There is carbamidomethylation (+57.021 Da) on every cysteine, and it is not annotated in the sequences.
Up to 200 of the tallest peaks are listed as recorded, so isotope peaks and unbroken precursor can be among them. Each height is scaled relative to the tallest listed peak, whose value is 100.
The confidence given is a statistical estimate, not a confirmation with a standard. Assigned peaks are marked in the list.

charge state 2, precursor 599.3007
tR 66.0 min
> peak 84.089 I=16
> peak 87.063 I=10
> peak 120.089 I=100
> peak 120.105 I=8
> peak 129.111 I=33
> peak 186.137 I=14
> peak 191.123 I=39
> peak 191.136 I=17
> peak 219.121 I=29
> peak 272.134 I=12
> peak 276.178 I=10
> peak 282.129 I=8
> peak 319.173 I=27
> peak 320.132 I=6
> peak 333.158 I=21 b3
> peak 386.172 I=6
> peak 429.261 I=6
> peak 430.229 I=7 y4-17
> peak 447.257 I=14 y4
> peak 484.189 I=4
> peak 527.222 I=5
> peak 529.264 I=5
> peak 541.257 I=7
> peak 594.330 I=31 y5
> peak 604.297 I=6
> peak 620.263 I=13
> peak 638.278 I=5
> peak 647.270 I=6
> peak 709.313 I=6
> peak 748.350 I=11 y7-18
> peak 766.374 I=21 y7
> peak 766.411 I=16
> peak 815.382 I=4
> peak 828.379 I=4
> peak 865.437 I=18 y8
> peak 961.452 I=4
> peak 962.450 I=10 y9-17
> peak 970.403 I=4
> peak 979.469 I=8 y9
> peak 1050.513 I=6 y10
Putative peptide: FANVGDFKGDK
Match probability: 99%
Modified residues: none
Molecular formula: C54H80N14O17
Calculated mass: 1196.5826 Da
Explained intensity: 25%
Residues the ladder does not order: G5-D6, K8-K11

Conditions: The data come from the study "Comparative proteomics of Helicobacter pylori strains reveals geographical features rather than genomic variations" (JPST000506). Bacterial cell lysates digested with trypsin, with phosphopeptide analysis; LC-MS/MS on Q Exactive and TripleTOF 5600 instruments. Recorded for this sample: organism: Helicobacter pylori. Cleavage enzyme: trypsin.